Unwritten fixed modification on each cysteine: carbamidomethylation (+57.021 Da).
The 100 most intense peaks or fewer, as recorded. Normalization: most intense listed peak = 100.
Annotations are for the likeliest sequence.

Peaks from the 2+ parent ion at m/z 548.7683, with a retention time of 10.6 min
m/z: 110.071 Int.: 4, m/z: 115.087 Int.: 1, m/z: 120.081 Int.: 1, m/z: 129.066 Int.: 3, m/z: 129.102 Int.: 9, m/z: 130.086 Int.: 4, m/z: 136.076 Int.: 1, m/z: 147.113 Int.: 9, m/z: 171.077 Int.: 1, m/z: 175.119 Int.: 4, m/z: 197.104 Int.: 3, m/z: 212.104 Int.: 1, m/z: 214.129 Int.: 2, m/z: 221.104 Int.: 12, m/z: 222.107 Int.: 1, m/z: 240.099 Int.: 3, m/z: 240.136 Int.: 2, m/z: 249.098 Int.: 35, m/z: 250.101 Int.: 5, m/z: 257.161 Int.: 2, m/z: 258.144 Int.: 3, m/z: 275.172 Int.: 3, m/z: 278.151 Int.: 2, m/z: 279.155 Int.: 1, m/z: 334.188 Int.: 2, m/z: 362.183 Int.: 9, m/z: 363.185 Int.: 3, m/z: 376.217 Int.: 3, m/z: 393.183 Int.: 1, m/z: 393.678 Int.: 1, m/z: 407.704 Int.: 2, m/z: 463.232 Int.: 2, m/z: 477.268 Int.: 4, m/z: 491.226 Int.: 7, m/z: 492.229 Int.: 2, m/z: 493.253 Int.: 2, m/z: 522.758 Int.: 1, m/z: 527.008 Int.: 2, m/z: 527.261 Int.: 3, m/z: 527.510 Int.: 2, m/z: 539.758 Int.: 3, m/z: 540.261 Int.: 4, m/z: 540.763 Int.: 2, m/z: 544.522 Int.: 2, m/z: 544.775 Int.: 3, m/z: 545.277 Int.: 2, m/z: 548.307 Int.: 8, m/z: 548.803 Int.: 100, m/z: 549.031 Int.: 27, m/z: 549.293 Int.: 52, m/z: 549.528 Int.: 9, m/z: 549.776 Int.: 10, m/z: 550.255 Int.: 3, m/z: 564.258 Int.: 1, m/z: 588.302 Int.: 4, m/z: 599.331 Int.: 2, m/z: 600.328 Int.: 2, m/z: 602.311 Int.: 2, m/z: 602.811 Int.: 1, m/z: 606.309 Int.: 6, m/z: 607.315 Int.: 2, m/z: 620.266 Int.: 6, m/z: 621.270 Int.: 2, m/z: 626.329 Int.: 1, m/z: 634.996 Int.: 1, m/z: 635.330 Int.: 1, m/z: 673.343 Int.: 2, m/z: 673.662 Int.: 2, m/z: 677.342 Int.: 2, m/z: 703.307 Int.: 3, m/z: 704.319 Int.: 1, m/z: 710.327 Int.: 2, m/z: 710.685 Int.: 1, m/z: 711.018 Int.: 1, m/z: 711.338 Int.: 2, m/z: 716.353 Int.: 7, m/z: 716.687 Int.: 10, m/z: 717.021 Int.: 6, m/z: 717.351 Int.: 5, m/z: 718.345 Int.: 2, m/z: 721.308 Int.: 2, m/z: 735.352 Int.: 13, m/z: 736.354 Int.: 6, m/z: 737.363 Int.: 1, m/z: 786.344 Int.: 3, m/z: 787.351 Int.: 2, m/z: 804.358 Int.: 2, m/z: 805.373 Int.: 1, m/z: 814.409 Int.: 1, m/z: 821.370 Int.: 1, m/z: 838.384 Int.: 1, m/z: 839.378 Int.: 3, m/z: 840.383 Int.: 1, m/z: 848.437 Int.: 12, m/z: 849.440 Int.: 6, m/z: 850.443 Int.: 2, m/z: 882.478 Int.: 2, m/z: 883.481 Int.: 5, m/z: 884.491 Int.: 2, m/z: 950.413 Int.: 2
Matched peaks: 147.113 [y1 +K], 275.172 [y2 +Q], 376.217 [y3 +T], 477.268 [y4 +T], 606.309 [y5 +E], 735.352 [y6 +E], 848.437 [y7 +L], 493.253 [y8++ +H], 249.098 [b2 +[-17.0265]-QH], 362.183 [b3 +L], 491.226 [b4 +E], 620.266 [b5 +E], 721.308 [b6 +T], 950.413 [b8 +TQ], 129.102 [y1-H2O], 130.086 [y1-NH3], 257.161 [y2-H2O], 258.144 [y2-NH3], 588.302 [y5-H2O], 703.307 [b6-H2O], 804.358 [b7-H2O], 221.104 [a2], 334.188 [a3], 463.232 [a4], 539.758 [precursor-H2O++], 540.261 [precursor-NH3++], 110.071 [H immonium], 222.107 [a2 M+1], 250.101 [b2 M+1], 363.185 [b3 M+1], 492.229 [b4 M+1], 540.763 [precursor-NH3++ M+1], 607.315 [y5 M+1], 621.270 [b5 M+1], 736.354 [y6 M+1], 737.363 [y6 M+2], 849.440 [y7 M+1], 850.443 [y7 M+2]
Peptide: [-17.0265]-QHLEETTQK (prob. 99%)
Share of listed intensity explained: 37%; Cleavages seen: 8 of 8; Source protein: Nucleoprotein TPR (Tpr, F6ZDS4); Residues: 1185-1193; Neutral mass: 1095.522 Da

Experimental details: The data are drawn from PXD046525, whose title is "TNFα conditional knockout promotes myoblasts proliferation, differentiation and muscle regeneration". The biological material was derived from Mus musculus. Conditions of this sample: material: primary myoblasts; genotype: floxed control (Tnf flox); time: 2 days differentiation; extract: nuclear protein fraction. The proteins underwent trypsin digestion. Measured on Orbitrap Exploris 480 (HCD).